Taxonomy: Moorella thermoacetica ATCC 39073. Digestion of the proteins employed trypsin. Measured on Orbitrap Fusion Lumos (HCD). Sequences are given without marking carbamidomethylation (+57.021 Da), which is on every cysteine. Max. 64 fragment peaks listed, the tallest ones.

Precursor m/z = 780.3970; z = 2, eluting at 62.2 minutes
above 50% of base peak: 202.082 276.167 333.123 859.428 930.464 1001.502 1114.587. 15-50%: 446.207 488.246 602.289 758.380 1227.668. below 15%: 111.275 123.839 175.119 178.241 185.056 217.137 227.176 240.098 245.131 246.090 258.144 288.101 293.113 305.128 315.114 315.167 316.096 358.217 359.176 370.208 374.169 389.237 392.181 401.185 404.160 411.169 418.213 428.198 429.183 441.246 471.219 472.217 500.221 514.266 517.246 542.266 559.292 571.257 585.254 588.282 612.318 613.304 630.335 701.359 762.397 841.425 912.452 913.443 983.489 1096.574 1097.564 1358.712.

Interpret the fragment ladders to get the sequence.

With m/z 780.3970 and charge 2+, the precursor has a neutral mass of 1558.779 Da.

y series, reading in from the C-terminus, initial value water plus a proton (19.018):
y1 175.119: +156.101 = R
y2 276.167: +101.048 = T
y4 488.246: +212.079 = a gap that may be D + P (this step gives no order)
y5 602.289: +114.043 = N
y? 758.380: +156.091 = a gap that may be R, or G + V (this step gives no order)
y? 930.464: +172.084 = a gap that may be A + T (this step gives no order)
y? 1001.502: +71.038 = A
y? 1114.587: +113.085 = L/I
y? 1227.668: +113.081 = L/I
y? 1358.712: +131.044 = M
Subtract the last y ion from the whole peptide (MH+): 201.07 = a gap that may be N + S (this step gives no order)

We read the b series from the N-terminus, starting from a proton (1.007):
b2 202.082: +201.075 = a gap that may be N + S (this step gives no order)
b3 333.123: +131.041 = M
b4 446.207: +113.084 = L/I
b5 559.292: +113.085 = L/I
b6 630.335: +71.043 = A
b7 701.359: +71.024 = A
b9 859.428: +158.069 = a gap that may be A + S, or G + T (this step gives no order)

Between the cleavages of b 701.359 and y 758.380, by the precursor mass: 101.06 = T
Between the cleavages of b 859.428 and y 758.380, by the precursor mass: 57.01 = G
Between the cleavages of b 859.428 and y 602.289, by the precursor mass: 99.08 = V

Combined: {201.075}MLLAATGVN{212.079}TR. These steps give only the mass of each gap. Any L could be I.

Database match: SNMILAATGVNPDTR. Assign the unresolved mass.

Gap 201.075 -> SN (201.075)
Gap 212.079 -> PD (212.080)
The peptide's calculated mass is 1558.777 Da.

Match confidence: firm, 99%
Annotation: {"175.119": "y1", "185.056": "b2-NH3", "202.082": "b2", "217.137": "int(MI-CO)", "227.176": "int(IL)", "245.131": "int(MI)", "246.090": "int(NM)", "258.144": "int(TGV)", "276.167": "y2", "305.128": "a3", "315.114": "b3-H2O", "316.096": "b3-NH3", "333.123": "b3", "358.217": "int(MIL)", "359.176": "int(NMI)", "374.169": "y3-NH3", "418.213": "a4", "428.198": "b4-H2O", "429.183": "b4-NH3", "446.207": "b4", "471.219": "y4-NH3", "488.246": "y4", "542.266": "b5-NH3", "559.292": "b5", "602.289": "y5", "612.318": "b6-H2O", "613.304": "b6-NH3", "630.335": "b6", "701.359": "b7", "758.380": "y7", "841.425": "b9-H2O", "859.428": "b9", "912.452": "y9-H2O", "913.443": "y9-NH3", "930.464": "y9", "983.489": "y10-H2O", "1001.502": "y10", "1096.574": "y11-H2O", "1097.564": "y11-NH3", "1114.587": "y11", "1227.668": "y12", "1358.712": "y13"}